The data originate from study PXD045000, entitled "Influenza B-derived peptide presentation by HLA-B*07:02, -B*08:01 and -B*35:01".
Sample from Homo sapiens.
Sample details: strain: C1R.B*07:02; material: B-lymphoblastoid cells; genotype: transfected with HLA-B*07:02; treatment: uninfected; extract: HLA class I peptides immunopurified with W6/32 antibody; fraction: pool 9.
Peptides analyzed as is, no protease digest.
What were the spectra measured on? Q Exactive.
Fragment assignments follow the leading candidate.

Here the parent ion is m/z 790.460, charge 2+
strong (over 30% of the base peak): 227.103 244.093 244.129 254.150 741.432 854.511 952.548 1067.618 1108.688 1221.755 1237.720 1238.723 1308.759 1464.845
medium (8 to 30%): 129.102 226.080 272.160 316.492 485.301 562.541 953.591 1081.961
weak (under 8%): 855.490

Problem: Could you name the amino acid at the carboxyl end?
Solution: Residue: proline (P).

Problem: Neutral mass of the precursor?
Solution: Subtract 1.00728 from the m/z and multiply the result by 2: 1578.905 Da.

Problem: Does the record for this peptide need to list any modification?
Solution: No.

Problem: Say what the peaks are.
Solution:
| m/z | ion |
|---|---|
| 741.432 | y6 |
| 854.511 | y7 +L |
| 953.591 | y8 +V |
| 1067.618 | y9 +N |
| 1237.720 | y11 +GL |
| 1308.759 | y12 +A |
| 272.160 | b3 +GTI |
| 1108.688 | b11 |
| 1221.755 | b12 +I |
| 1464.845 | b14 +NE |
| 227.103 | y2-H2O |
| 254.150 | b3-H2O |
| 226.080 | int NE-H2O |
| 244.093 | int NE |
| 1238.723 | y11 13C |

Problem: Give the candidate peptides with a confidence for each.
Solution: GTIAGLNVLRIINEP - 0.99

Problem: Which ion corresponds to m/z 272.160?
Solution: The ion observed at m/z 272.160 is b3. It represents the first 3 residues (GTI), charge 1+.